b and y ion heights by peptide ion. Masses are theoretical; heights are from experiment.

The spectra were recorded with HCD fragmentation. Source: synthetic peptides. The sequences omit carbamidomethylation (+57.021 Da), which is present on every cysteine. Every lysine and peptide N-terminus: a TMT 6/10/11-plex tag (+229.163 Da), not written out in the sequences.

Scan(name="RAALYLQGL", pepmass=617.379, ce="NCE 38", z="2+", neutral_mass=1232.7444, ms2={132.102: (250, "y1"), 189.123: (240, "y2"), 317.182: (100, "y3"), 321.218: (180, "b4++"), 386.271: (70, "b1"), 402.750: (959, "b5++"), 430.266: (20, "y4"), 457.308: (30, "b2"), 459.292: (779, "b6++"), 523.321: (999, "b7++"), 528.346: (70, "b3"), 551.832: (330, "b8++"), 641.430: (260, "b4"), 804.493: (659, "b5"), 917.577: (400, "b6"), 1045.636: (90, "b7"), 1102.657: (50, "b8")})

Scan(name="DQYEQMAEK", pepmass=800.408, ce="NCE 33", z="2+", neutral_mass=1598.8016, ms2={345.197: (999, "b1"), 376.276: (989, "y1"), 473.256: (779, "b2"), 505.318: (500, "y2"), 576.355: (669, "y3"), 636.319: (529, "b3"), 707.396: (689, "y4"), 765.362: (859, "b4"), 835.455: (559, "y5"), 893.420: (879, "b5"), 964.497: (579, "y6"), 1024.461: (669, "b6"), 1095.498: (460, "b7"), 1127.560: (470, "y7"), 1224.540: (659, "b8"), 1255.619: (440, "y8")})

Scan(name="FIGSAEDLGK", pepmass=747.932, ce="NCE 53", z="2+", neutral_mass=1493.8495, ms2={376.276: (130, "y1"), 377.239: (999, "b1"), 433.297: (200, "y2"), 490.323: (170, "b2"), 546.381: (110, "y3"), 547.344: (140, "b3"), 634.376: (100, "b4"), 661.408: (20, "y4"), 705.413: (30, "b5"), 834.456: (20, "b6"), 949.483: (40, "b7")})

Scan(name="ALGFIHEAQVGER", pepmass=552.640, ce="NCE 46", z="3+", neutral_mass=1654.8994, ms2={175.119: (250, "y1"), 301.207: (280, "b1"), 304.162: (10, "y2"), 361.183: (70, "y3"), 414.291: (260, "b2"), 434.766: (50, "b6++"), 460.251: (80, "y4"), 463.228: (20, "y8++"), 471.313: (999, "b3"), 499.287: (40, "b7++"), 534.806: (10, "b8++"), 588.310: (60, "y5"), 618.381: (819, "b4"), 659.347: (290, "y6"), 731.465: (260, "b5"), 788.390: (250, "y7"), 925.449: (90, "y8"), 1038.533: (10, "y9")})

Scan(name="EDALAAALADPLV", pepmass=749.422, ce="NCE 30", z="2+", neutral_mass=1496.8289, ms2={231.170: (110, "y2"), 328.223: (959, "y3"), 443.250: (70, "y4"), 474.240: (50, "b2"), 545.277: (70, "b3"), 658.361: (210, "b4"), 729.398: (290, "b5"), 800.435: (420, "b6"), 871.472: (869, "b7"), 984.556: (370, "b8"), 1055.593: (300, "b9"), 1170.620: (999, "b10")})

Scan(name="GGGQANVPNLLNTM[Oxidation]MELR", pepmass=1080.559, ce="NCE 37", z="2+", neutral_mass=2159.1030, ms2={175.119: (220, "y1"), 287.192: (100, "b1"), 288.203: (270, "y2"), 344.213: (70, "b2"), 401.235: (120, "b3"), 417.246: (60, "y3"), 529.293: (330, "b4"), 600.330: (250, "b5"), 714.373: (999, "b6"), 813.442: (739, "b7"), 910.412: (10, "y7"), 1023.496: (20, "y8"), 1024.537: (80, "b9"), 1137.621: (90, "b10"), 1250.705: (60, "b11"), 1347.676: (40, "y11"), 1364.748: (30, "b12")})

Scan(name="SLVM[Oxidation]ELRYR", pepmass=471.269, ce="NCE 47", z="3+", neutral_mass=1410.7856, ms2={175.119: (649, "y1"), 247.645: (30, "y3++"), 304.187: (420, "y4++"), 317.202: (999, "b1"), 338.182: (340, "y2"), 368.709: (30, "y5++"), 430.286: (929, "b2"), 494.283: (20, "y3"), 529.355: (280, "b3"), 607.367: (40, "y4"), 676.390: (50, "b4"), 736.410: (20, "y5"), 918.517: (10, "b6")})